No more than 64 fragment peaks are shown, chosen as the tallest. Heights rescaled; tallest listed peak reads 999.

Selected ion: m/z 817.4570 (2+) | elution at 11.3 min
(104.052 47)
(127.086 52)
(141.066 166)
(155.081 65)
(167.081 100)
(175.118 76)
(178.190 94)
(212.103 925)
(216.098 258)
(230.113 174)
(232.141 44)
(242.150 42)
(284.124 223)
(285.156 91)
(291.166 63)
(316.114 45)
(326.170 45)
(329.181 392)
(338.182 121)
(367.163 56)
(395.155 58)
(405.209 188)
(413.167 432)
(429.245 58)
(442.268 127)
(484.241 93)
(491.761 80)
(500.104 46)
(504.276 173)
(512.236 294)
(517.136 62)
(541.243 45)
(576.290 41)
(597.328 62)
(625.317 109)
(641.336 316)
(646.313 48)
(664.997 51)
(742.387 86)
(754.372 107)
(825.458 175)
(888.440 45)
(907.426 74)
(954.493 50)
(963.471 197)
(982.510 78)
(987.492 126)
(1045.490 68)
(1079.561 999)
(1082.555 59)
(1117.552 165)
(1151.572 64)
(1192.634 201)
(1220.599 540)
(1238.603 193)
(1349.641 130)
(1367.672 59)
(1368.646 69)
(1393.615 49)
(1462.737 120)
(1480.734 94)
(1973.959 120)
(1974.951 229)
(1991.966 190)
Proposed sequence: SQLILPPPVHVDYR
Estimated confidence: near certain
Modifications: none
Chemical formula: C76H120N20O20
Precursor mass error: +0.4 ppm
Fragment ions:
(104.052 47) n/a
(127.086 52) n/a
(141.066 166) n/a
(155.081 65) n/a
(167.081 100) n/a
(175.118 76) y1
(178.190 94) n/a
(212.103 925) n/a
(216.098 258) b2
(230.113 174) n/a
(232.141 44) n/a
(242.150 42) n/a
(284.124 223) n/a
(285.156 91) n/a
(291.166 63) n/a
(316.114 45) n/a
(326.170 45) n/a
(329.181 392) b3
(338.182 121) y2
(367.163 56) n/a
(395.155 58) n/a
(405.209 188) n/a
(413.167 432) n/a
(429.245 58) n/a
(442.268 127) b4
(484.241 93) n/a
(491.761 80) y8 2+
(500.104 46) n/a
(504.276 173) n/a
(512.236 294) n/a
(517.136 62) n/a
(541.243 45) n/a
(576.290 41) n/a
(597.328 62) n/a
(625.317 109) n/a
(641.336 316) n/a
(646.313 48) n/a
(664.997 51) n/a
(742.387 86) n/a
(754.372 107) n/a
(825.458 175) n/a
(888.440 45) n/a
(907.426 74) n/a
(954.493 50) n/a
(963.471 197) n/a
(982.510 78) y8
(987.492 126) n/a
(1045.490 68) n/a
(1079.561 999) y9
(1082.555 59) n/a
(1117.552 165) n/a
(1151.572 64) n/a
(1192.634 201) y10
(1220.599 540) n/a
(1238.603 193) n/a
(1349.641 130) n/a
(1367.672 59) n/a
(1368.646 69) n/a
(1393.615 49) n/a
(1462.737 120) n/a
(1480.734 94) n/a
(1973.959 120) n/a
(1974.951 229) n/a
(1991.966 190) n/a

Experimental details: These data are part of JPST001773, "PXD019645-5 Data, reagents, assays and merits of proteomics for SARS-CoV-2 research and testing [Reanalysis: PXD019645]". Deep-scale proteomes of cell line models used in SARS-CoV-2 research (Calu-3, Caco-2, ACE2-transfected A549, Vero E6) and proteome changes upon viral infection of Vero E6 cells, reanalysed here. Proteins were cut into peptides with trypsin. Analysis was carried out on Orbitrap Fusion Lumos.